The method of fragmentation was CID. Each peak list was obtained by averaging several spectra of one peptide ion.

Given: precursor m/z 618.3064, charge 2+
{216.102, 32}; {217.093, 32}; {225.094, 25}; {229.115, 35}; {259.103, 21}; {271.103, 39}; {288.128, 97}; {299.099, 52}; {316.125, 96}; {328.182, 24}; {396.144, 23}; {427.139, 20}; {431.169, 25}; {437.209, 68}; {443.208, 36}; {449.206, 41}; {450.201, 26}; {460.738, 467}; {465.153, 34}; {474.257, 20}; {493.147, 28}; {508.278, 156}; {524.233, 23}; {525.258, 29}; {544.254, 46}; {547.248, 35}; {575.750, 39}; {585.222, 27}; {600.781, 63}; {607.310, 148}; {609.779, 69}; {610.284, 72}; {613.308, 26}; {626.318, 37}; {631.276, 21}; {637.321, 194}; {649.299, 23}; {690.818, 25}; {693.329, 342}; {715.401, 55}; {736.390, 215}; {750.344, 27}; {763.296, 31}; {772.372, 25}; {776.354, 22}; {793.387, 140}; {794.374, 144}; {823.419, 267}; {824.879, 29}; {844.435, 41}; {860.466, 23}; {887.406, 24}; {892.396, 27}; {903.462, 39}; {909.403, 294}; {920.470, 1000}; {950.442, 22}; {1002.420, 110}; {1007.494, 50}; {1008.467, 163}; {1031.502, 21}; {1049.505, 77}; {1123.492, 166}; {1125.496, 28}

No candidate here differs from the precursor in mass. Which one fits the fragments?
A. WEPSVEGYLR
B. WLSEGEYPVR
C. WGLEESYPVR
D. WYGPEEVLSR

WEPSVEGYLR, candidate A.

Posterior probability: 99%
Peak assignments: y4 = 508.278, y5 = 637.321, y6 = 736.390, y7 = 823.419, y8 = 920.470, y8²⁺ = 460.738, y9 = 1049.505, y9²⁺ = 525.258, b2 = 316.125, y9-H2O = 1031.502, a2 = 288.128, p-NH3²⁺ = 609.779, int VE = 229.115, p-NH3²⁺ isotope = 610.284